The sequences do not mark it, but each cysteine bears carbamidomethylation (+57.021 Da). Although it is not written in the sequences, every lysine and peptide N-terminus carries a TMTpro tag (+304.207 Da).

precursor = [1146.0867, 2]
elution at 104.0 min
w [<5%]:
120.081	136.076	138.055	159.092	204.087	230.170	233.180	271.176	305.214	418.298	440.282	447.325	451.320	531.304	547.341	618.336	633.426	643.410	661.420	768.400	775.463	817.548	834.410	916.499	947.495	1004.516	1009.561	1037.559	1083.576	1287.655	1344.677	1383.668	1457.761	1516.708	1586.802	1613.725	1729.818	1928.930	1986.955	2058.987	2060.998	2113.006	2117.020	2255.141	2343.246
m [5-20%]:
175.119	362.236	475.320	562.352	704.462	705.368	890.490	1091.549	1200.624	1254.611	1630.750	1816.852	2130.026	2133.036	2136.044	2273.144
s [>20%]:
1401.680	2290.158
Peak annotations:
| m/z | ion |
|---|---|
| 175.119 | y1 +R |
| 531.304 | y4 +GWL |
| 618.336 | y5 +S |
| 705.368 | y6 +S |
| 834.410 | y7 +E |
| 947.495 | y8 +L |
| 1004.516 | y9 +G |
| 1091.549 | y10 +S |
| 1254.611 | y11 +Y |
| 1401.680 | y12 +F |
| 1516.708 | y13 +D |
| 1630.750 | y14 +N |
| 1729.818 | y15 +V |
| 1816.852 | y16 +S |
| 362.236 | b1 +G |
| 475.320 | b2 +L |
| 562.352 | b3 +S |
| 661.420 | b4 +V |
| 775.463 | b5 +N |
| 890.490 | b6 +D |
| 1037.559 | b7 +F |
| 1200.624 | b8 +Y |
| 1287.655 | b9 +S |
| 1344.677 | b10 +G |
| 1457.761 | b11 +L |
| 1586.802 | b12 +E |
| 271.176 | y2-NH3 |
| 1383.668 | y12-H2O |
| 1613.725 | y14-NH3 |
| 643.410 | b4-H2O |
| 1986.955 | b16-NH3 |
| 447.325 | a2 |
| 633.426 | a4 |
| 1009.561 | a7 |
| 120.081 | imm F |
| 136.076 | imm Y |
| 159.092 | imm W |
| 305.214 | whole tag |
Proposed peptides:
- GLSVNDFYSGLESSGWLR - 99%
Mods: only the fixed ones
Elemental formula: C97[13C]7H156N24[15N]2O32
Theoretical neutral mass: 2290.1555 Da
Explained intensity: 45%
Bond coverage: 15 of 17
Neutral mass: 2290.159 Da
Residues the ladder does not order: G15-L17

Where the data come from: The sample is from Rattus norvegicus. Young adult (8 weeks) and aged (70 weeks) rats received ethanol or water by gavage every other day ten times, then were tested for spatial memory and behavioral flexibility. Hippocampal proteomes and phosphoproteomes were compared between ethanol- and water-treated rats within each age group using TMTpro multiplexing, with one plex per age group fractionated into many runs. Conditions of this sample: material: hippocampus; time: young adult (8 weeks old at start); tmt mix: ethanol gavage and water gavage rats; fraction: 9. Protease used: trypsin. Recorded on Q Exactive HF.